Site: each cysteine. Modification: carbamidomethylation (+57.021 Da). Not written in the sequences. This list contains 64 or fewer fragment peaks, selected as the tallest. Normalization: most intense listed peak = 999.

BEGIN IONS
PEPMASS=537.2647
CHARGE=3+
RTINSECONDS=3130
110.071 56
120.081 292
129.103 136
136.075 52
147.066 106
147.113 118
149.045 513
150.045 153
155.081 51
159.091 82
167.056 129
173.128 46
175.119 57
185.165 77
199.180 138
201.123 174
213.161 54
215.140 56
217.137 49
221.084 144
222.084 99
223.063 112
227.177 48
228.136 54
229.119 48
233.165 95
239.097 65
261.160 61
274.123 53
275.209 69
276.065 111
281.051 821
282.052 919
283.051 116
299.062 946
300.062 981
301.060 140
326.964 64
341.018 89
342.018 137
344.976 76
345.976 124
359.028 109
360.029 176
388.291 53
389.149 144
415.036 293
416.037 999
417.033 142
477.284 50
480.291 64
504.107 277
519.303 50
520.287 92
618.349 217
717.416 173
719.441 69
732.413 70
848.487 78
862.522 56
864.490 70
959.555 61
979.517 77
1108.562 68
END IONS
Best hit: LCDLEDFVDDLKK, 0.90
Modifications: only the fixed ones; Monoisotopic mass: 1608.7705 Da; Precursor error: +1.1 ppm; Share of listed intensity explained: 13%; Cleavages seen: 10 of 12; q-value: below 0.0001; Observed mass: 1608.772 Da; Residues the ladder does not order: L1-C2
Peak identities:
* 147.113 = y1 +K
* 275.209 = y2 +K
* 388.291 = y3 +L
* 618.349 = y5 +DD
* 717.416 = y6 +V
* 864.490 = y7 +F
* 979.517 = y8 +D
* 1108.562 = y9 +E
* 274.123 = b2 +LC
* 389.149 = b3 +D
* 129.103 = y1-H2O
* 120.081 = Imm-F

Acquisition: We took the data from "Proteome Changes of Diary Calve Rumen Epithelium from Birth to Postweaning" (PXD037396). Species: Bos taurus. Sample conditions: strain: Holstein; material: rumen epithelium. The enzyme used for digestion was trypsin. The peptide ions were fragmented by HCD; the mass spectrometer was Q Exactive HF.